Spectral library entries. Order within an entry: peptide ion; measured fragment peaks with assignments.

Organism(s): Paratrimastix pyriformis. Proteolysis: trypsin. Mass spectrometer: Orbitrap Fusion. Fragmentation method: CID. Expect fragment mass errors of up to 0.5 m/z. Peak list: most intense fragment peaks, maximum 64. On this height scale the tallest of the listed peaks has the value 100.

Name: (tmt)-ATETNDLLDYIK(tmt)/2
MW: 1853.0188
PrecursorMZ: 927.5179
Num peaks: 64
301.3 7 b(1)
376.3 40 y(1)
377.2 11 y(1) isotope
402.2 5 b(2)
489.3 15 y(2)
490.3 4 y(2) isotope
503.2 4 a(3)
531.2 17 b(3)
532.3 4 b(3) isotope
632.2 7 b(4)
633.2 4 b(4) isotope
652.4 100 y(3)
653.4 64
746.3 8 b(5)
747.4 6
764.3 4
767.4 20 y(4)
768.4 15
848.7 4
850.5 7
861.4 76 b(6)
862.4 46 b(6) isotope
863.6 5
880.5 14 y(5)
881.6 13
897.0 7
905.8 24
910.2 6
919.2 66
974.5 16 b(7)
975.7 18 y(6)-H2O
993.6 39 y(6)
994.6 48
996.0 5
1087.6 14 b(8)
1088.7 18
1091.8 4
1108.6 5 y(7)
1109.7 10
1185.6 7 b(9)-NH3
1186.5 4 b(9)-NH3 isotope
1202.7 74 b(9)
1203.6 92
1204.6 14
1222.7 6 y(8)
1223.8 10
1323.8 9 y(9)
1324.9 21
1365.8 7 b(10)
1366.8 18
1452.8 4 y(10)
1453.9 6
1478.8 11 b(11)
1479.8 27
1553.9 5 y(11)
1555.0 18
1625.9 10
1680.0 5
1695.9 5
1696.9 23
1697.9 20
1698.9 6
1700.0 17
1701.1 17
ID confidence: near certain, 99%

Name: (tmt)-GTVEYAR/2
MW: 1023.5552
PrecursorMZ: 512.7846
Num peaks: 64
158.1 5 y(1)-NH3
175.1 15 y(1)
229.3 6
230.2 7
248.2 7
274.2 19
360.3 4
388.5 4
392.2 6 y(3)-NH3
403.2 5
408.3 3
409.2 39 y(3)
435.6 3
453.1 3
464.2 4
467.6 5
477.6 24
479.4 3
480.7 23
482.7 3
485.9 16
487.3 8 b(3)
489.7 3
490.7 22
491.5 100
492.4 9
494.7 7
495.5 6
496.6 4
497.6 5
501.2 16
503.8 66 p-H2O++
505.1 22
506.1 16
507.1 31
519.2 5
520.2 11 y(4)-H2O
538.3 3 y(4)
588.2 7
603.1 3
613.5 3
616.3 69 b(4)
617.6 3
618.9 4
622.2 9
630.8 4
634.9 3
637.1 5
644.3 3
645.1 4
665.8 3
681.6 3
689.8 4
738.2 5
751.2 19
779.3 24 b(5)
795.3 8
850.4 32 b(6)
852.4 3
866.1 7
867.1 9
868.3 6
869.3 30
870.4 16
ID confidence: near certain, 99%

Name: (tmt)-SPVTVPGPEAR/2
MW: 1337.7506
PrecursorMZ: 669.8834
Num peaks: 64
229.2 2 y(2)-NH3
230.2 19
246.3 19 y(2)
287.2 3
289.3 11 a(1)
297.2 2
298.2 2
316.3 2
317.2 36 b(1)
318.1 3
335.3 3
381.2 3
452.2 3
455.2 2 y(4)-NH3
469.2 2
472.2 2 y(4)
485.2 3 a(3)
513.3 8 b(3)
529.2 2 y(5)
532.0 3
566.2 7
570.3 5
586.3 2 a(4)
592.2 3
596.3 5 b(4)-H2O
598.9 4
609.3 12 y(6)-NH3
614.3 21 b(4)
620.9 3
626.2 45 y(6)
627.2 5 y(6) isotope
636.4 6
637.8 4
639.0 2
641.5 3
647.8 10
648.9 4
651.8 2
654.9 12
660.8 30 p-H2O++
661.6 3
685.4 14 a(5)
695.3 15 b(5)-H2O
713.3 50 b(5)
714.4 5 b(5) isotope
725.2 7
754.1 5
797.7 12
826.4 12 y(8)
847.2 3
867.4 6 b(7)
880.5 2
897.7 2
925.5 4 y(9)
1022.7 100 y(10)
1093.7 27 b(9)
1109.8 13
1145.8 5
1164.6 5 b(10)
1180.7 16
1181.7 15
1182.7 2
1183.7 4
1184.7 9
ID confidence: near certain, 99%

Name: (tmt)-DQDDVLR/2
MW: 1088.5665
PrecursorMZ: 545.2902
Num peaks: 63
158.1 1
175.2 12 y(1)
230.2 3
248.3 1
271.2 4 y(2)-NH3
273.3 2
288.3 2
345.3 18 b(1)
352.4 2
370.3 2
387.3 78 y(3)
388.3 2 y(3) isotope
473.2 6 b(2)
485.2 1
490.2 1
491.3 2
502.3 45 y(4)
503.3 4 y(4) isotope
510.0 2
513.1 3
515.1 1
516.1 1
519.1 11
522.3 1
523.0 1
524.2 5
527.0 1
528.0 2
529.6 4
532.5 1
536.3 13 p-H2O++
537.1 4
539.5 1
587.3 1
588.2 47 b(3)
589.3 2 b(3) isotope
604.9 1
606.4 2
617.3 2
631.2 2
634.6 2
659.6 3
671.8 1
699.3 2
702.0 2
703.3 100 b(4)
704.4 5 b(4) isotope
727.3 2
728.3 2
745.4 16 y(6)
746.9 1
802.4 26 b(5)
803.9 1
860.4 3
887.3 2
915.4 24 b(6)
916.6 2 b(6) isotope
917.5 2
931.4 5
932.4 7
933.4 4
934.5 8
935.5 7
ID confidence: near certain, 99%

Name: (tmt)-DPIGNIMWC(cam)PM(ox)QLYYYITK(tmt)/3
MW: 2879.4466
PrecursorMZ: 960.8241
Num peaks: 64
376.3 29 y(1)
377.3 14
477.2 43 y(2)
477.9 23
555.3 13 b(3)
590.5 48 y(3)
680.5 12
750.3 20
753.4 39 y(4)
754.2 14
783.0 54 y(10)++
785.3 43
787.1 16
794.5 12
804.3 13
831.2 13
834.8 19
839.3 25
840.0 13
863.3 62 y(11)++
865.5 22
871.1 16
899.4 17
901.4 21 b(13)++
902.1 100
908.9 17
916.4 40 y(5)
922.1 17
923.7 23
924.9 14
925.8 32
936.4 17
943.3 28
944.1 27
946.3 14
947.7 27
949.4 44
950.0 20
967.8 12
970.6 32 b(7)
975.3 14
982.9 31 b(14)++
983.5 12
1047.8 15
1051.2 26
1064.8 50 b(15)++
1079.7 21 y(6)
1080.6 12 y(6) isotope
1111.4 14
1141.9 14
1146.4 29 b(16)++
1156.7 44 b(8)
1157.6 19 b(8) isotope
1158.6 12
1164.9 12
1192.8 16 y(7)
1202.5 14 b(17)++
1203.2 13
1221.6 12
1253.6 53
1316.6 48 b(9)
1317.7 42 b(9) isotope
1564.7 12 y(10)
1566.1 14
ID confidence: near certain, 99%

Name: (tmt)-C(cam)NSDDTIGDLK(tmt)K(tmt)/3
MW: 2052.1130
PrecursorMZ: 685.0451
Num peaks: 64
230.2 7
376.3 9 y(1)
390.3 5 b(1)
424.0 100 y(3)++
472.8 5
481.3 4
509.8 11
548.7 6
566.7 3 y(6)++
594.7 3
604.6 7
608.0 5
617.1 66 y(7)++
632.0 4
633.3 6
640.4 7
649.2 6
652.9 11
654.4 5
655.1 4
658.7 39
663.9 26
666.9 6
670.5 11
672.2 9
673.0 11
674.4 35 y(8)++
675.8 4
676.4 5
679.1 16 p-H2O+++
690.5 3
691.6 9
706.3 18 b(4)
711.9 15
712.7 6
733.2 3
775.4 7 y(10)++
819.0 7
819.9 4
821.5 35 b(5)
824.2 6
832.5 7 y(11)++
839.4 12 b(11)++
846.5 4 y(3)
848.4 4
869.2 7
870.1 15
903.6 4
904.3 6
912.5 16
922.3 7 b(6)
925.9 5
926.7 6
939.6 9
940.6 14
941.5 7
947.8 6
948.4 18
949.2 72
950.2 54
1018.7 6 y(5)
1035.4 4 b(7)
1207.6 29 b(9)
1208.6 7 b(9) isotope
ID confidence: near certain, 99%